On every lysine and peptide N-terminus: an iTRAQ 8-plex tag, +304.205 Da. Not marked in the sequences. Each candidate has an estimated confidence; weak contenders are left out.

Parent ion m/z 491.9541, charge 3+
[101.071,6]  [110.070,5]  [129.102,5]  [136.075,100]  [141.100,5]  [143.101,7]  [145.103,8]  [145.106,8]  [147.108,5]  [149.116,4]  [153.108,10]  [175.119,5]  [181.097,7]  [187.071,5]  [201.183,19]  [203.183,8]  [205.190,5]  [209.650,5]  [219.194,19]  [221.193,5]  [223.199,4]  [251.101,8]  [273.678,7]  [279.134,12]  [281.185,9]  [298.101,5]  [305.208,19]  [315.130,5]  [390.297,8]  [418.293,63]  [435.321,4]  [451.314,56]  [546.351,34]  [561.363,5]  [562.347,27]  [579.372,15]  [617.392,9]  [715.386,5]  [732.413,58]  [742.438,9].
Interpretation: LQADYQK (firm, 99%)
PTMs: only the fixed ones
Monoisotopic mass: 1472.8449 Da
Explained intensity: 70%
Cleavages seen: 6 of 6
Taxon: Phaeodactylum tricornutum
Interpreted peaks: 101.071: immonium Q | 136.075: immonium Y | 187.071: int AD | 305.208: whole tag | 315.130: int QAD | 390.297: a1 | 418.293: b1 | 451.314: y1 | 546.351: b2 | 561.363: y2-H2O | 562.347: y2-NH3 | 579.372: y2 | 617.392: b3 | 715.386: b4-NH3 | 732.413: b4 | 742.438: y3

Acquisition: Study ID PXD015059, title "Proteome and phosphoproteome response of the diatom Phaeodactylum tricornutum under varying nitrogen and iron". Sample: Phaeodactylum tricornutum. Conditions of this sample: material: cells. The peptides result from digestion with trypsin. Acquisition instrument: LTQ Orbitrap Velos.